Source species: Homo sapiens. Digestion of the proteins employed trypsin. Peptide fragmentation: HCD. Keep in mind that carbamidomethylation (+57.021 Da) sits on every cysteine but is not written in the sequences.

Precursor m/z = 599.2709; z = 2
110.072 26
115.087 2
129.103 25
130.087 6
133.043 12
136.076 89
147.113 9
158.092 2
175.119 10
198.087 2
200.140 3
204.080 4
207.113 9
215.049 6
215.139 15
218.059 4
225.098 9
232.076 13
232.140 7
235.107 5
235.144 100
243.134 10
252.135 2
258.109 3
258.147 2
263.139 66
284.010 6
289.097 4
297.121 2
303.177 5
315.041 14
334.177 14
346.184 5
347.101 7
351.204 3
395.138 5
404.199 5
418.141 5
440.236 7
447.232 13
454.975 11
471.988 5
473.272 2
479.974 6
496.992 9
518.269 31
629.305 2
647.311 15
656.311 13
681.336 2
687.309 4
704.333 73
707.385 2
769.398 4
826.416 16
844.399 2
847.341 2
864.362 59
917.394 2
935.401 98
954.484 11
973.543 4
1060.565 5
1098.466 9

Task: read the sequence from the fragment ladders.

The neutral mass calculated from the precursor m/z 599.2709 and charge 2+ is 1196.527 Da.

Take water plus a proton (19.018) as the start and read the y series from the C-terminus:
y1 175.119: +156.101 = R
y2 232.140: +57.021 = G
y3 346.184: +114.044 = N
y4 447.232: +101.048 = T
y5 518.269: +71.037 = A
y6 647.311: +129.042 = E
y7 704.333: +57.022 = G
y8 864.362: +160.029 = C(+57.02)
y9 935.401: +71.039 = A
y10 1098.466: +163.065 = Y
From: last y ion; to: whole peptide (MH+); difference: 99.07 = V

The b-ion series, read from the N-terminus, with a start of 1.007 (one proton):
b2 263.139: +262.132 = possibly V + Y (order not shown)
b3 334.177: +71.038 = A

Sequence matched: VYACGEATNGR (theoretical mass 1196.524 Da).

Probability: 0.99
Matched peaks: 235.144 = a2 | 935.401 = y9 | 136.076 = imm Y | 704.333 = y7 | 263.139 = b2 | 864.362 = y8 | 518.269 = y5 | 647.311 = y6 | 334.177 = b3 | 232.076 = int. AC | 447.232 = y4 | 133.043 = imm C(cam) | 175.119 = y1 | 1098.466 = y10 | 207.113 = int. YA-28 | 232.140 = y2 | 347.101 = int. CGE | 346.184 = y3 | 235.107 = int. YA | 418.141 = int. ACGE | 395.138 = int. YAC | 204.080 = int. AC-28 | 218.059 = int. CG | 289.097 = int. ACG | 687.309 = y7-17 | 258.109 = int. GEA | 917.394 = y9-18 | 629.305 = y6-18 | 847.341 = y8-17 | 158.092 = y1-17